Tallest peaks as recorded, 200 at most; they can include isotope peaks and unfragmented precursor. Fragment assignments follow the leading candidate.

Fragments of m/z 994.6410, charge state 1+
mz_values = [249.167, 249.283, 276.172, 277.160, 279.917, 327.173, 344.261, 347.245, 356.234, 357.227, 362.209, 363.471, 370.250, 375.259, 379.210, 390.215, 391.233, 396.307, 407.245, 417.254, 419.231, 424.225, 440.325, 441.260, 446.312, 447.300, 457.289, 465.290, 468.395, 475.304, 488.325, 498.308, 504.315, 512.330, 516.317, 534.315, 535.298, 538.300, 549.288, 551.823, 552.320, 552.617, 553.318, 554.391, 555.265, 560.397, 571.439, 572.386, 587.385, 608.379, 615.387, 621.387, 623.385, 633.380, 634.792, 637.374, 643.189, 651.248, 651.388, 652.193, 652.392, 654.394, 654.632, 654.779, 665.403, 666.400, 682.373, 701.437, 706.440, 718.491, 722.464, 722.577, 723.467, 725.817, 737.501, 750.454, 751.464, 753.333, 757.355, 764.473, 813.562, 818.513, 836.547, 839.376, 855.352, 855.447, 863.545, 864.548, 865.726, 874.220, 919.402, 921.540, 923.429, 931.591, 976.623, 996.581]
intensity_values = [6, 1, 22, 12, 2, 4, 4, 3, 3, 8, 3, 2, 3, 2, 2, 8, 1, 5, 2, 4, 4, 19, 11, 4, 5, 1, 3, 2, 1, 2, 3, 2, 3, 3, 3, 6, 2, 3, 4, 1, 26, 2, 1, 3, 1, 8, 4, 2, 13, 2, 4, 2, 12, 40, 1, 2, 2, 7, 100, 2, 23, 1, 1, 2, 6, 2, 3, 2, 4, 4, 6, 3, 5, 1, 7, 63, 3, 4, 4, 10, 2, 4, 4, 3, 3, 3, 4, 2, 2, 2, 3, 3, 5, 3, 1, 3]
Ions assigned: {"344.26": "y3 +VLI", "718.49": "y6 +FKV", "277.16": "b2 +YL", "424.23": "b3 +F", "552.32": "b4 +K", "651.39": "b5 +V", "750.45": "b6 +V", "863.55": "b7 +L", "554.39": "y5-NH3", "534.32": "b4-H2O", "535.30": "b4-NH3", "633.38": "b5-H2O", "249.17": "a2", "722.46": "a6", "976.62": "p-H2O", "276.17": "int FK", "440.33": "int KVVL", "488.33": "int LFKV", "553.32": "b4 13C", "652.39": "b5 13C", "723.47": "a6 13C", "751.46": "b6 13C", "864.55": "b7 13C"}
Putative peptide: YLFKVVLI 0.99
Mods: none
Molecular formula: C52H83N9O10
Precursor mass error: +7.5 ppm
Matched intensity: 60%
Bonds covered: 6 of 7
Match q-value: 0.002
Residues whose order the peaks leave open: Y1-L2

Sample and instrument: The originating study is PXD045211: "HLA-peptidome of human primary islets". Source organism: Homo sapiens. Recorded for this sample: material: pancreatic islets; clinical group: non-diabetic donor; treatment: none (untreated); extract: HLA class I-bound peptides (W6/32 immunoprecipitation). Protease: none. Spectra from timsTOF SCP.